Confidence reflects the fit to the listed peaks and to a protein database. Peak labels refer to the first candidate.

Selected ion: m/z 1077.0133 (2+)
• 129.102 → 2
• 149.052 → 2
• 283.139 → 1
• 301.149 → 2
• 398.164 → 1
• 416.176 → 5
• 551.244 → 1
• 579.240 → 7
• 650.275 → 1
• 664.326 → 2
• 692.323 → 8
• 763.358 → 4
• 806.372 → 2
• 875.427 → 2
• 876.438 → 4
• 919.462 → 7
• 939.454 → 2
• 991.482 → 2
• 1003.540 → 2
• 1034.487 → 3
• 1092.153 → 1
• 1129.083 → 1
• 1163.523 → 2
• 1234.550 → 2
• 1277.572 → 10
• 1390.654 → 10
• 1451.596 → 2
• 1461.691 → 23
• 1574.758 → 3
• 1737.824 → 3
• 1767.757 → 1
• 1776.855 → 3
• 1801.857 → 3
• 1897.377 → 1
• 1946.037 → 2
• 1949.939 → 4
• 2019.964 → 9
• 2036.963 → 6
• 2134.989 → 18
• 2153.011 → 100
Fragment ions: y6 650.28, y7 806.37, y8 919.46, y9 1034.49, y10 1163.52, y11 1277.57, y12 1390.65, y13 1461.69, y14 1574.76, y15 1737.82, b3 301.15, b4 416.18, b5 579.24, b6 692.32, b7 763.36, b8 876.44, b11 1234.55, b15 1776.86, b16^2 939.45, b18 2019.96, b3-18 283.14, b4-18 398.16, a5 551.24, a6 664.33, p 2153.01
Match: DGKDYIALNEDLRSWTAAD
Confidence in the match: 50%
Other contenders: DGKDYLALNEDLRSWTAAD (50%)
I/L variants: identical fragment masses.
Neutral mass: 2152.012 Da

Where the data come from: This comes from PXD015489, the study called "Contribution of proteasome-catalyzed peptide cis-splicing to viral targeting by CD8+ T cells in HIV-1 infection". The sample under study is from Homo sapiens. Sample conditions: strain: C8166; material: T cell line cells; treatment: uninfected; extract: HLA class I-bound peptides (W6/32 immunoprecipitation). Take into account that no protease digestion was applied to these peptides. The mass spectrometer used for acquisition was Orbitrap Fusion Lumos.